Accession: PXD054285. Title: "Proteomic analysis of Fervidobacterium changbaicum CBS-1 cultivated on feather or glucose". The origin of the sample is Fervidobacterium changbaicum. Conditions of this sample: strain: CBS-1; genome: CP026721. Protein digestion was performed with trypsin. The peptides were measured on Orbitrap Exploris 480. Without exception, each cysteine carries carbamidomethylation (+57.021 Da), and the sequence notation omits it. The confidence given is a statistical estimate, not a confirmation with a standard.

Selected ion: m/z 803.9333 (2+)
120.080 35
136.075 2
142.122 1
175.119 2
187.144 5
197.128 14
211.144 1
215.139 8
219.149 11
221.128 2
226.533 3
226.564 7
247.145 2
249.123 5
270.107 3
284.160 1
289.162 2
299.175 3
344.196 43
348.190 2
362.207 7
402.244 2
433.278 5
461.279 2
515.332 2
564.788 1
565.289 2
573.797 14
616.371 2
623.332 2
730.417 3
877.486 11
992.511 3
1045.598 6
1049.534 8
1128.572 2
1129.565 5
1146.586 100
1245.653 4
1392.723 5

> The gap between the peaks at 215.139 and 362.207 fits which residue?
The spacing comes out at 147.068. That corresponds to phenylalanine (F), residue mass 147.068.

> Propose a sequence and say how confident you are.
  ITFVPGDFNTLINR - secure, 99%

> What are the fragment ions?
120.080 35 F immonium
136.075 2 unknown
142.122 1 unknown
175.119 2 y1+
187.144 5 a2+
197.128 14 b2-H2O+
211.144 1 unknown
215.139 8 b2+
219.149 11 int(FV-CO)
221.128 2 int(TF-CO)
226.533 3 unknown
226.564 7 unknown
247.145 2 int(FV)
249.123 5 int(TF)
270.107 3 int(PGD)
284.160 1 unknown
289.162 2 y2+
299.175 3 unknown
344.196 43 b3-H2O+
348.190 2 int(TFV)
362.207 7 b3+
402.244 2 y3+
433.278 5 a4+
461.279 2 b4+
515.332 2 y4+
564.788 1 y10-H2O++
565.289 2 y10-NH3++
573.797 14 y10++
616.371 2 y5+
623.332 2 y11++
730.417 3 y6+
877.486 11 y7+
992.511 3 y8+
1045.598 6 unknown
1049.534 8 y9+
1128.572 2 y10-H2O+
1129.565 5 y10-NH3+
1146.586 100 y10+
1245.653 4 y11+
1392.723 5 y12+

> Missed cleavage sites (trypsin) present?
No missed cleavages.

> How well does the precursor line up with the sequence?
The m/z calculates to 803.9330, so the error is +0.3 ppm.